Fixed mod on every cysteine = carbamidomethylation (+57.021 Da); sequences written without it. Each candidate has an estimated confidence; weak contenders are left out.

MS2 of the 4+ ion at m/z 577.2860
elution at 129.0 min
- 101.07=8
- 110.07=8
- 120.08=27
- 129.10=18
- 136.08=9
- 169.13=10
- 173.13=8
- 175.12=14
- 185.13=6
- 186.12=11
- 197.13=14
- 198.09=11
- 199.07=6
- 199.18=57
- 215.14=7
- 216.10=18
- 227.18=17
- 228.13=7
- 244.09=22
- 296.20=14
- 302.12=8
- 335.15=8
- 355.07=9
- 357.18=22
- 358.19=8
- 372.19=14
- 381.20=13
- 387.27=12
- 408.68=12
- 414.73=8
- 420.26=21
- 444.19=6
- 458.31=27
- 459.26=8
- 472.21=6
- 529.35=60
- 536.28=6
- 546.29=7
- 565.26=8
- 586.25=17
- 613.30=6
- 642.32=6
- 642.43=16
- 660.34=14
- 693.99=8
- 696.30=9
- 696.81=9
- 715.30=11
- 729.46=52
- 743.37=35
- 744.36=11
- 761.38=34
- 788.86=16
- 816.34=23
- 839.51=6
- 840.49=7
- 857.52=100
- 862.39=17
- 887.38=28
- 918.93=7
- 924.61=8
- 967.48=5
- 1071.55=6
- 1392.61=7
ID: LLNELFGKFDELATENHCR, very strong
Molecular formula: C101H156N28O32S | Calculated monoisotopic mass: 2305.1161 Da | Mass error: -0.5 ppm | Backbone bonds with an ion: 13 of 18 | From protein: Adenylate cyclase type 1 (Adcy1, O88444) | Residues whose order the peaks leave open: N3-E4, G7-K8, F9-D10, E11-L12
Assigned peaks: 110.07 -> immonium H; 120.08 -> immonium F; 175.12 -> y(1); 199.18 -> a(2); 227.18 -> b(2); 335.15 -> y(2); 357.18 -> internal-LNE; 408.68 -> y(6)++; 444.19 -> y(7)++; 472.21 -> y(3); 565.26 -> y(9)++; 586.25 -> y(4); 693.99 -> y(17)+++; 696.30 -> y(11)++; 696.81 -> y(11)++ iso1; 715.30 -> y(5); 788.86 -> y(13)++; 816.34 -> y(6); 862.39 -> y(14)++; 887.38 -> y(7); 918.93 -> y(15)++

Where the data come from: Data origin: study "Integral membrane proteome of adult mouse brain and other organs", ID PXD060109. The material is from Mus musculus. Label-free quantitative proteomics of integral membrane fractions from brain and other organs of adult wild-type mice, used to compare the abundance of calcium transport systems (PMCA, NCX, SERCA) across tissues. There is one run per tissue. Experimental condition: genotype: wild type; material: forebrain; extract: integral membrane fraction (carbonate-extracted); time: adult. Peptides were produced with trypsin as the protease.